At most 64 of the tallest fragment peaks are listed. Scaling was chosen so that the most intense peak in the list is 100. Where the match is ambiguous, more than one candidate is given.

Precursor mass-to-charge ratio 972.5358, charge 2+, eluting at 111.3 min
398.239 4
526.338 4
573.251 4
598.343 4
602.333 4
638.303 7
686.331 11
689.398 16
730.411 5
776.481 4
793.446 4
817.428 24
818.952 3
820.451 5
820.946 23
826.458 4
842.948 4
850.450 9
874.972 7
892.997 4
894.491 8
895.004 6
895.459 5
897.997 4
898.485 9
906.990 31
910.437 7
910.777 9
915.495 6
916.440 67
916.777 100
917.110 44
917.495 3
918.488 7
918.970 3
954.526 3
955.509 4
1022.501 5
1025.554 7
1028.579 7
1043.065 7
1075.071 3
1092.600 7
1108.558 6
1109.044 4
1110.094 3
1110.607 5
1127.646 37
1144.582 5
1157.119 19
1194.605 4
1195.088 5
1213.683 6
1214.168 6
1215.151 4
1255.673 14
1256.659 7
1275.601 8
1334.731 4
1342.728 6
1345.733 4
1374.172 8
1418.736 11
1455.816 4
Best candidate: GVQLKYPELVSQLEDLI, 99%
Molecular formula: C89H146N20O28 | Monoisotopic mass: 1943.0615 Da | Error: -2.3 ppm | Intensity explained: 29% | Cleavages seen: 11 of 16 | Measured neutral mass: 1943.057 Da | Residues whose order the peaks leave open: G1-V2, Q3-L4, P7-E8, S11-Q12, E14-D15
Peak assignments: 398.239 = b4, 526.338 = b5, 602.333 = y5, 689.398 = b6, 817.428 = y7, 850.450 = b15^2+, 894.491 = y15^2+, 897.997 = b16-H2O^2+, 906.990 = b16^2+, 915.495 = b8, 1028.579 = b9, 1110.607 = b10-NH3, 1127.646 = b10, 1255.673 = y11, 1342.728 = b12, 1418.736 = y12, 1455.816 = b13

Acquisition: The proteins were cleaved with trypsin. Spectra were recorded on LTQ Orbitrap Velos using CID fragmentation.